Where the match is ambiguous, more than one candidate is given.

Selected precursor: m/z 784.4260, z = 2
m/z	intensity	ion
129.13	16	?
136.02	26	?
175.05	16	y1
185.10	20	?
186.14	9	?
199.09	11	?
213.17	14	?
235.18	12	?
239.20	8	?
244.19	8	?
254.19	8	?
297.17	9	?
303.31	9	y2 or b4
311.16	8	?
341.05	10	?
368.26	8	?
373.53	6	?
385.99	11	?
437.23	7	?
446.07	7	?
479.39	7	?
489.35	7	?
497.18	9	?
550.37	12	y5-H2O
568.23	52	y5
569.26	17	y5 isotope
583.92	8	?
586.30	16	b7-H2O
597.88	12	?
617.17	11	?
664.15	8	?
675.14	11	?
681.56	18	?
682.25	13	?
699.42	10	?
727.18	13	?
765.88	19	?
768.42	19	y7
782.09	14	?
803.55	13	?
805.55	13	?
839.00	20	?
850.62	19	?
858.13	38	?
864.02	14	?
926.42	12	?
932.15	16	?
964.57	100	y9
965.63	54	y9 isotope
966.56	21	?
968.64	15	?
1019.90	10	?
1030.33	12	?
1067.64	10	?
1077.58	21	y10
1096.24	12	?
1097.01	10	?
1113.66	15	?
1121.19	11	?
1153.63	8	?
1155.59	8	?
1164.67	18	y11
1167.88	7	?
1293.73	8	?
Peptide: ASGSTSLPVSIPAPQR, 0.99
Modifications: none
Formula: C67H114N20O23
Theoretical neutral mass: 1566.8366 Da
Bond coverage: 6 of 15
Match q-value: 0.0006
Taxon: Mus musculus
Precursor neutral mass: 1566.837 Da
Order taken from the database: A1-T5, P8-V9, S10-I11, P12-Q15

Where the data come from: Taxon: Mus musculus. Recorded for this sample: strain: Swiss; material: brain synaptic membrane fraction; time: postnatal day 15. Proteins were proteolysed with trypsin. Fragmentation: HCD; instrument: Orbitrap Fusion. Low-resolution MS/MS; allow 0.5 m/z on fragment masses.